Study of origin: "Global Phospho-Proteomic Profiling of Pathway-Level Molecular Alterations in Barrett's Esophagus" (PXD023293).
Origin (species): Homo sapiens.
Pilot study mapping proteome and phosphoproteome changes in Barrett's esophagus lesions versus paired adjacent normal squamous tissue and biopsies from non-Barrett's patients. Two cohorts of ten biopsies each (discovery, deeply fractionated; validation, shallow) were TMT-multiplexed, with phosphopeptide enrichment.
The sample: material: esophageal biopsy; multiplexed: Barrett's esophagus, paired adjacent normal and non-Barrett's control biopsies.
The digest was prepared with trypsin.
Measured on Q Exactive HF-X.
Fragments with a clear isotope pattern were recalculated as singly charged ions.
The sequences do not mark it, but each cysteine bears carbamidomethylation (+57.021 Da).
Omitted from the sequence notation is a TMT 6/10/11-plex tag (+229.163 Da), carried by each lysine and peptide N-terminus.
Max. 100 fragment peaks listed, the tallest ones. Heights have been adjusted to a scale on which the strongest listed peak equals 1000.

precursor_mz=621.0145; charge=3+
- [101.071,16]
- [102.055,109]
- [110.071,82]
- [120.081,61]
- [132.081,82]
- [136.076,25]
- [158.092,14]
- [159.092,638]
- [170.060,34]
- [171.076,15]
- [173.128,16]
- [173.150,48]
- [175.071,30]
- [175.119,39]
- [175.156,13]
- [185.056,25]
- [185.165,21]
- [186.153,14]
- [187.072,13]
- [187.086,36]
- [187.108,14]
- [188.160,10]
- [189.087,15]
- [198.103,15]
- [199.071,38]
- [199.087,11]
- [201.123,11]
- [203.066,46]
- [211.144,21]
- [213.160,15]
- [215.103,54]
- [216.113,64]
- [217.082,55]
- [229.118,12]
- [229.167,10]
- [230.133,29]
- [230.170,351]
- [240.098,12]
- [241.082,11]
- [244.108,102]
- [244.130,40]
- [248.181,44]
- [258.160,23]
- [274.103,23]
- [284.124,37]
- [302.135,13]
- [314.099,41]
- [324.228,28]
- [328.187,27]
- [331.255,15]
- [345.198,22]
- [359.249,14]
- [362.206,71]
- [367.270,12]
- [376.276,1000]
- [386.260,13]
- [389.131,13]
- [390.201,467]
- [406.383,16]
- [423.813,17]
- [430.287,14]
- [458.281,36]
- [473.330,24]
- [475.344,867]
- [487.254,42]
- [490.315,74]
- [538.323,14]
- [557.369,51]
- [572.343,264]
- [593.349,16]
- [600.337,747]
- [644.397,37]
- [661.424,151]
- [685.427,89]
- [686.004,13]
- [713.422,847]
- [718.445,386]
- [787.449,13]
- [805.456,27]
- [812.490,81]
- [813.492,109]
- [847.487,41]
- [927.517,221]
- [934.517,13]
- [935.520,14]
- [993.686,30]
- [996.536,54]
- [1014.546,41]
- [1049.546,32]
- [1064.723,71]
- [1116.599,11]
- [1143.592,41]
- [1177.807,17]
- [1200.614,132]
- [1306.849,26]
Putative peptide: CPLLVDSEGWVK
Reliability: firm
Other candidates: none close
Modified residues: only the fixed ones
Formula: C79[13C]8H139N17[15N]2O23S
Share of listed intensity explained: 84%
Backbone bonds with an ion: 11 of 11
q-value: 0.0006
Protein match: Polymeric immunoglobulin receptor (PIGR, P01833)
Protein's organism: Homo sapiens
Fragment matches: y1 +K at 376.276; y2 +V at 475.344; y3 +W at 661.424; y4 +G at 718.445; y5 +E at 847.487; y6 +S at 934.517; y7 +D at 1049.546; b1 +C at 390.201; b2 +P at 487.254; b3 +L at 600.337; b4 +L at 713.422; b5 +V at 812.490; b6 +D at 927.517; b7 +S at 1014.546; b8 +E at 1143.592; b9 +G at 1200.614; y1-NH3 at 359.249; y3-NH3 at 644.397; b7-H2O at 996.536; a1 at 362.206; a3 at 572.343; a4 at 685.427; int(DS-CO) at 175.071; int(DS-H2O) at 185.056; int(LV-CO) at 185.165; int(EG) at 187.072; int(VD-CO) at 187.108; int(SE-CO) at 189.087; int(SE-H2O) at 199.071; int(DS) at 203.066; int(PL) at 211.144; int(LV) at 213.160; int(VD) at 215.103; int(GW-CO) at 216.113; int(SE) at 217.082; int(GW) at 244.108; int(SEG) at 274.103; int(VDS-H2O) at 284.124; int(VDS) at 302.135; int(PLL) at 324.228; int(LVD) at 328.187; int(DSEG) at 389.131; int(PLLVD) at 538.323; imm(E) at 102.055; imm(W) at 159.092; whole tag at 230.170; y6 isotope at 935.520